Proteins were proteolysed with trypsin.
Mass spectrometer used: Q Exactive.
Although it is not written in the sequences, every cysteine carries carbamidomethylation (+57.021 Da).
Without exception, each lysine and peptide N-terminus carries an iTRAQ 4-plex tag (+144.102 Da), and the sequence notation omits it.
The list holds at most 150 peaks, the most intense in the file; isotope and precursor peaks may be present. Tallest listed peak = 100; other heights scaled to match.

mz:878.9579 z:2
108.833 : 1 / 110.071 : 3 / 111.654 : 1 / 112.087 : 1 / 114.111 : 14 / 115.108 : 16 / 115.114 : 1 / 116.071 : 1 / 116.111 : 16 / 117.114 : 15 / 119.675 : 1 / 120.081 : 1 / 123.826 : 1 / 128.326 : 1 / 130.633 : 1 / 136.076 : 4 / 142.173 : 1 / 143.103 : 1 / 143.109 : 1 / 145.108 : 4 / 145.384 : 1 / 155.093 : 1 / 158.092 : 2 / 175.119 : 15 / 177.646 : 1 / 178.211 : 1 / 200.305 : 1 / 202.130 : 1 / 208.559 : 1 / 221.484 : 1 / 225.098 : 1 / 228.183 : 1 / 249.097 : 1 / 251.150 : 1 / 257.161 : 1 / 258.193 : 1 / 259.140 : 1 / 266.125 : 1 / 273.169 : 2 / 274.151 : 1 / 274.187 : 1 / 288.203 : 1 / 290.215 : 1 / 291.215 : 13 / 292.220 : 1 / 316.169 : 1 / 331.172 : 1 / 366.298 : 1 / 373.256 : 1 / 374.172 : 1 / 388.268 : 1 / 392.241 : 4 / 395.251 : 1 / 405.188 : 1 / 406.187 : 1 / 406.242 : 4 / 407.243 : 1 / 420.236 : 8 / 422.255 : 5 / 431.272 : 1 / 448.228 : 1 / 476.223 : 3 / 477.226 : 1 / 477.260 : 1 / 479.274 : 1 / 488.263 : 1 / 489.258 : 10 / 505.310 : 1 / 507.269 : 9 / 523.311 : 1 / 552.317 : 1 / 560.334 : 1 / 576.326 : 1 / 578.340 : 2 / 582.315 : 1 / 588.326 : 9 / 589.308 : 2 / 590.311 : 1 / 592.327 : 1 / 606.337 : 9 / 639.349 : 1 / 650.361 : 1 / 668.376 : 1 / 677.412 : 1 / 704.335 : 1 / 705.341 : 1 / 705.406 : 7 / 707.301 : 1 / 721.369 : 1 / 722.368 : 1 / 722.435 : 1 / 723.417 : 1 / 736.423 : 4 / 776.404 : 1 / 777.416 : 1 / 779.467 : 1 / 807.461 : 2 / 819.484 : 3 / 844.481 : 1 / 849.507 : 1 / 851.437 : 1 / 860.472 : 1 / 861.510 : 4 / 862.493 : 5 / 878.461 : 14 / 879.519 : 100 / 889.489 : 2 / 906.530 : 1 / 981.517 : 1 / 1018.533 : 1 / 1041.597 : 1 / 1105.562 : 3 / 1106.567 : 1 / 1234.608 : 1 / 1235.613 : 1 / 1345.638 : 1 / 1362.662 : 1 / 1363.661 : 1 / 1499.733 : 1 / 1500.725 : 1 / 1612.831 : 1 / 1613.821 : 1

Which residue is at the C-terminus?
Arginine (R).

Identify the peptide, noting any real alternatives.
IHQESELHSYLTR
Certainty: firm

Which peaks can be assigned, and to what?
m/z 175.119: y1
m/z 552.317: y4
m/z 639.349: y5
m/z 776.404: y6
m/z 889.489: y7
m/z 1018.533: y8
m/z 1105.562: y9
m/z 1234.608: y10
m/z 1362.662: y11
m/z 1499.733: y12
m/z 258.193: b1
m/z 395.251: b2
m/z 523.311: b3
m/z 981.517: b7
m/z 158.092: y1-NH3
m/z 259.140: y2-NH3
m/z 1345.638: y11-NH3
m/z 721.369: b5-H2O
m/z 110.071: immonium H
m/z 112.087: immonium R-NH3
m/z 136.076: immonium Y
m/z 145.108: whole tag
m/z 114.111: reporter
m/z 115.108: reporter
m/z 115.114: reporter
m/z 116.111: reporter
m/z 117.114: reporter
m/z 722.368: b5-H2O M+1
m/z 1106.567: y9 M+1
m/z 1235.613: y10 M+1
m/z 1363.661: y11 M+1
m/z 1500.725: y12 M+1

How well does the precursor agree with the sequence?
The m/z calculates to 878.9586, so the error is -0.8 ppm.

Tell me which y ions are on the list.
y1, y4, y5, y6, y7, y8, y9, y10, y11 and y12.

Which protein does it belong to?
E3 ubiquitin-protein ligase CHIP (Stub1, Q9WUD1), residues 156 to 168.